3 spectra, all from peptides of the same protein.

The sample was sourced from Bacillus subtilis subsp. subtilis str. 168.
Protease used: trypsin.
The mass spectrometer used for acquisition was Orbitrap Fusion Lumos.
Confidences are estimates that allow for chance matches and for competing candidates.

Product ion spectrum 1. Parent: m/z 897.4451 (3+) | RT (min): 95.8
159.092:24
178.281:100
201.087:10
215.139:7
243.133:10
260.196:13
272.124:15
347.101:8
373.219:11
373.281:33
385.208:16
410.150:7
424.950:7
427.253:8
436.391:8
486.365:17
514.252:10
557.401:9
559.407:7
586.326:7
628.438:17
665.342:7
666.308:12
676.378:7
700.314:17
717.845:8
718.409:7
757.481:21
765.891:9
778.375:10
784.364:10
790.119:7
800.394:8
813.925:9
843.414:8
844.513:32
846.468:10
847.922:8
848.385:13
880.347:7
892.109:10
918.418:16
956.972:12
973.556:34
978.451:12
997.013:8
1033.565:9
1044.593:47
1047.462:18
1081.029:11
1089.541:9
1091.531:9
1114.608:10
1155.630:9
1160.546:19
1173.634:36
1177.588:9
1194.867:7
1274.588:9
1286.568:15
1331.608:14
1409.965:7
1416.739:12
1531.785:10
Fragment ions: 159.092 is imm. W, 201.087 is int AE, 215.139 is int EL-28, 243.133 is int EL, 260.196 is y2, 272.124 is b3, 373.281 is y3, 385.208 is b4, 486.365 is y4, 514.252 is b5, 557.401 is y5, 628.438 is y6, 700.314 is b7, 757.481 is y7, 765.891 is y14^2+, 813.925 is y15-17^2+, 844.513 is y8, 918.418 is b9, 973.556 is y9, 1044.593 is y10, 1047.462 is b10, 1155.630 is y11-18, 1160.546 is b11, 1173.634 is y11, 1274.588 is b12, 1331.608 is b13, 1416.739 is y13
Top candidate: AAELEGEFAELNGWEAESEAAILLK
Confidence in the match: 0.99

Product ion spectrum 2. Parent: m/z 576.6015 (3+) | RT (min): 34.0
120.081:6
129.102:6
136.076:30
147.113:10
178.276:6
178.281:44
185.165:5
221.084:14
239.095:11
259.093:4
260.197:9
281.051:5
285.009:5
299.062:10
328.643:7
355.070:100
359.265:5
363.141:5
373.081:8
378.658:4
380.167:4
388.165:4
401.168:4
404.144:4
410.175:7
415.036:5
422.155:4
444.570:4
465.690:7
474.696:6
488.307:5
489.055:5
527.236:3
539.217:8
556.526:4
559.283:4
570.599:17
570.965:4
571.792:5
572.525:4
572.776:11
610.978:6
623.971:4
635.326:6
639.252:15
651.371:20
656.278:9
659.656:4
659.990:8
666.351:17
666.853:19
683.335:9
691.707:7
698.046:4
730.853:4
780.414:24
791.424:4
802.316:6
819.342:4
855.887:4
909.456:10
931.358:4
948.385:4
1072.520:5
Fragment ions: 120.081 is imm. F, 129.102 is y1-18, 136.076 is imm. Y, 147.113 is y1, 260.197 is y2, 328.643 is b5^2+, 359.265 is y3, 363.141 is b3-17, 380.167 is b3, 401.168 is b6-18^2+, 404.144 is int EYE-18, 410.175 is b6^2+, 422.155 is int EYE, 465.690 is b7-18^2+, 474.696 is b7^2+, 488.307 is y4, 527.236 is b4, 539.217 is b8^2+, 570.599 is precursor-18^3+, 639.252 is b5-17, 651.371 is y5, 656.278 is b5, 780.414 is y6, 802.316 is b6-17, 819.342 is b6, 909.456 is y7, 931.358 is b7-17, 948.385 is b7, 1072.520 is y8
Top candidate: QNHFEYEEYEVLK
Confidence in the match: 0.99

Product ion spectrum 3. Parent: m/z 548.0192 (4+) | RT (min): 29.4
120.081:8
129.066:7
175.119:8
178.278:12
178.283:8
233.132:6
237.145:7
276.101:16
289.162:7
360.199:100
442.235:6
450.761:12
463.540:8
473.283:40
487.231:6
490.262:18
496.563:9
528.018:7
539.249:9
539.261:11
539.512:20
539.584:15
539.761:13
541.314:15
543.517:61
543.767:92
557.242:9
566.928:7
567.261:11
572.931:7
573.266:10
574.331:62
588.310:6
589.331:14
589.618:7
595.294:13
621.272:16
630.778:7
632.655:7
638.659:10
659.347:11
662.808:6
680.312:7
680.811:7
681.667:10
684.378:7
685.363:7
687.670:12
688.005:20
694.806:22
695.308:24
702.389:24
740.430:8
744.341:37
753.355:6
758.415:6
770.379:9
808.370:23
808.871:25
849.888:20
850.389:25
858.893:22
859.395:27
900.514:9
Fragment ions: 120.081 is imm. F, 129.066 is b2, 175.119 is y1, 237.145 is y4^2+, 276.101 is b3, 289.162 is y2, 360.199 is y3, 463.540 is b12^3+, 473.283 is y4, 496.563 is b13^3+, 539.249 is b14^3+, 539.584 is b14^3+ iso1, 543.517 is precursor-18^4+, 543.767 is precursor-17^4+, 557.242 is b10^2+, 572.931 is b15^3+, 573.266 is b15^3+ iso1, 574.331 is y5, 621.272 is b11^2+, 638.659 is y16^3+, 684.378 is y6-18, 685.363 is y6-17, 687.670 is y17^3+, 688.005 is y17^3+ iso1, 694.806 is b12^2+, 695.308 is b12^2+ iso1, 702.389 is y6, 744.341 is b13^2+, 808.370 is b14^2+, 808.871 is b14^2+ iso1, 849.888 is b15-18^2+, 850.389 is b15-18^2+ iso1, 858.893 is b15^2+, 859.395 is b15^2+ iso1
Top candidate: GAM[Oxidation]LFTSHDHQFVQTIANR
Confidence in the match: 0.99

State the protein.
Uncharacterized ABC transporter ATP-binding protein YkpA (ykpA, O31716).

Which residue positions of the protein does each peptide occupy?
QNHFEYEEYEVLK (71-83), AAELEGEFAELNGWEAESEAAILLK (116-140), GAMLFTSHDHQFVQTIANR (487-505).

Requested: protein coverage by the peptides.
11% (57 of 540 residues).